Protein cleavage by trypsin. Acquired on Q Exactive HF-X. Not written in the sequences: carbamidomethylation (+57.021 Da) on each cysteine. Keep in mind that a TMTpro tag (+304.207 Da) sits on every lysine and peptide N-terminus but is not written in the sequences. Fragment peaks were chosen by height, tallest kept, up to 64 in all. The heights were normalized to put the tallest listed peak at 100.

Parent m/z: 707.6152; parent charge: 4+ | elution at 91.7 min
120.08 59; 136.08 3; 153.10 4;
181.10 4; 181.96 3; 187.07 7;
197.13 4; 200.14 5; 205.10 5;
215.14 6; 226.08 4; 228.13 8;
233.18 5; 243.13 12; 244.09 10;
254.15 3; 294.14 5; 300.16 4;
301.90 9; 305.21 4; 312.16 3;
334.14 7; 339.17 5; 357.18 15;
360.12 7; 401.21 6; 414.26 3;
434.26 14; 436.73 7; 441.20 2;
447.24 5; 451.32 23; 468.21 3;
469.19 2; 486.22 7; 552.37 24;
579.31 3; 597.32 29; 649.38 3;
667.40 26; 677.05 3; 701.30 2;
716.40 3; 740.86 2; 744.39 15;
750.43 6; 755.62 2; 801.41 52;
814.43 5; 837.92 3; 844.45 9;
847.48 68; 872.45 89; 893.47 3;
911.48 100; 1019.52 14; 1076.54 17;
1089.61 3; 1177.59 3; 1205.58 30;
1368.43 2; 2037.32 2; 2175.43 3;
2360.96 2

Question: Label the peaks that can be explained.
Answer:
mz,ion
120.08,imm. F
136.08,imm. Y
187.07,internal GE
200.14,internal NI-CO
205.10,internal FG
215.14,internal EI-CO
226.08,internal EN-H2O
228.13,internal NI
243.13,internal EI
244.09,internal EN
300.16,internal GEI
305.21,cleaved tag
334.14,internal FGE
339.17,internal IEN-H2O
357.18,internal IEN
360.12,internal PM[+15.9949]D
434.26,b1
447.24,y5-H2O^2+
451.32,y1
486.22,internal EIEN
552.37,y2
579.31,b2-H2O
597.32,b2
649.38,y3-H2O
667.40,y3
716.40,a3
744.39,b3
750.43,y4-CH4SO
801.41,b4
814.43,y4
844.45,a5
847.48,y5-CH4SO
872.45,b5
893.47,y5-H2O
911.48,y5
1019.52,b6
1076.54,b7
1089.61,y7-CH4SO
1177.59,a8
1205.58,b8

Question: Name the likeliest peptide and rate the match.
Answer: EYFGAFGEIENIELPM[+15.9949]DTK
Posterior probability: 99%
Next best: none in contention

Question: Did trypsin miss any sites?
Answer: No missed sites.